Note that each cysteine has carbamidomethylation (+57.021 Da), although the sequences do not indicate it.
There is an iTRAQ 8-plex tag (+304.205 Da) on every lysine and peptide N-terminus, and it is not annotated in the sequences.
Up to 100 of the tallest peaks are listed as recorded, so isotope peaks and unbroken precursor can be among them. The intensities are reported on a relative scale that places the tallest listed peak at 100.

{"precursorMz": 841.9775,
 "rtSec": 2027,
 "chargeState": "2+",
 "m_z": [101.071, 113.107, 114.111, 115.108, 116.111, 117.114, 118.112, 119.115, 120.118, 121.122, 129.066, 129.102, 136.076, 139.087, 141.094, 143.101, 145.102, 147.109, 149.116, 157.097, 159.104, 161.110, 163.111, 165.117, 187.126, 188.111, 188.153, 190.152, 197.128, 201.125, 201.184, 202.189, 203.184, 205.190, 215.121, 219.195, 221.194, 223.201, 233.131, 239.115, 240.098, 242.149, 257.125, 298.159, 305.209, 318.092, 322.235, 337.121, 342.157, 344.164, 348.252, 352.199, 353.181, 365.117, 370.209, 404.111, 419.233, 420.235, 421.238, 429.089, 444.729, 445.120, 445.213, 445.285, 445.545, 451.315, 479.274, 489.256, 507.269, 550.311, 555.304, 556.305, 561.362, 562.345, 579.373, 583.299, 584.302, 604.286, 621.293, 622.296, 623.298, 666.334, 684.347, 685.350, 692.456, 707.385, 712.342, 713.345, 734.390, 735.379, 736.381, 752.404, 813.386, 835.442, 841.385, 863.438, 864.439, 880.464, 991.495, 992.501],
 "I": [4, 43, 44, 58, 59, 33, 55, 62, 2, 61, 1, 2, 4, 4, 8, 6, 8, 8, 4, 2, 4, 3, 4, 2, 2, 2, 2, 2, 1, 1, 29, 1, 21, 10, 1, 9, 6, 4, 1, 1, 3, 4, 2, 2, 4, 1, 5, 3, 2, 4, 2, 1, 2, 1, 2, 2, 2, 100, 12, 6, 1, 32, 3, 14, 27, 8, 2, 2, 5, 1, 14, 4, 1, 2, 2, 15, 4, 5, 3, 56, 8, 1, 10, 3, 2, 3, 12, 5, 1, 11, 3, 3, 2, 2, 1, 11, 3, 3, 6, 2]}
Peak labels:
ion	m/z
imm. Q	101.07
reporter ion	113.11
reporter ion	114.11
reporter ion	115.11
reporter ion	116.11
reporter ion	117.11
reporter ion	118.11
reporter ion	119.12
reporter ion	120.12
reporter ion	121.12
intact tag	305.21
internal IQQ	370.21
b1	420.24
b1 isotope	421.24
y1	451.32
a2	479.27
b2-H2O	489.26
b2	507.27
y2-H2O	561.36
y2-NH3	562.35
y2	579.37
b3-H2O	604.29
b3	622.30
b3 isotope	623.30
y3	692.46
a4	707.39
b4	735.38
b4 isotope	736.38
a5	835.44
b5	863.44
b5 isotope	864.44
b6	991.50
b6 isotope	992.50
Peptide call: DSDIQQLQK (very strong, 99%)
Precursor mass error: -3.3 ppm; Bonds covered: 8 of 8; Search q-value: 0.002; Observed mass: 1681.940 Da

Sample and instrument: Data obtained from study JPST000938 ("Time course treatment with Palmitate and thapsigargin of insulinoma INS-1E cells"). Source organism: Rattus rattus. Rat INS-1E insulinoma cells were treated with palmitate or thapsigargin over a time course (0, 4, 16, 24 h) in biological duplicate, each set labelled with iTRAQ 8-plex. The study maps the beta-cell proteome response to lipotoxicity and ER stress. The sample was digested using trypsin. Setup: LTQ Orbitrap Velos, HCD.